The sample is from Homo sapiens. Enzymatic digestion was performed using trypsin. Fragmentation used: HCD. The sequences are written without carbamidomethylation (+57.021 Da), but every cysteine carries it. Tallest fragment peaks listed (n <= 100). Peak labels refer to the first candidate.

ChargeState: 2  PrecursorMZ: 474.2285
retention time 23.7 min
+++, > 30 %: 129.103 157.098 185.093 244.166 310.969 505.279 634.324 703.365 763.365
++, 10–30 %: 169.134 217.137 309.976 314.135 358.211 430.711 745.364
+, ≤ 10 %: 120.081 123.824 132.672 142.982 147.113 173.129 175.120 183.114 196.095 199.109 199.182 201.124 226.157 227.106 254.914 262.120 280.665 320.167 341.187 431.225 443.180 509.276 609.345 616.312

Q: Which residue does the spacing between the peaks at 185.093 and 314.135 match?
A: A difference of 129.042 is observed; it matches glutamate (E), residue mass 129.043.

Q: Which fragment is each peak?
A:
y1: 147.113
y2: 244.166
y3: 358.211
y4: 505.279
y5: 634.324
y6: 763.365
y7^2+: 430.711
b2: 185.093
b3: 314.135
b4: 443.180
y1-H2O: 129.103
y2-H2O: 226.157
y3-NH3: 341.187
y5-H2O: 616.312
a2: 157.098
PE-CO internal: 199.109
PE internal: 227.106
FN internal: 262.120
imm F: 120.081

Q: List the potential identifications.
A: SPEEFNPK (almost certain, 99%)

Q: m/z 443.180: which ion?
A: At m/z 443.180: b4, corresponding to the first 4 residues (SPEE), charge 1+.

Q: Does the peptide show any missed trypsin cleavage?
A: There are none.

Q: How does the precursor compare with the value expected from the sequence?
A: Theoretical m/z 474.2271; mass error +3.0 ppm.

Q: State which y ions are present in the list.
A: y1, y2, y3, y4, y5, y6 and y7.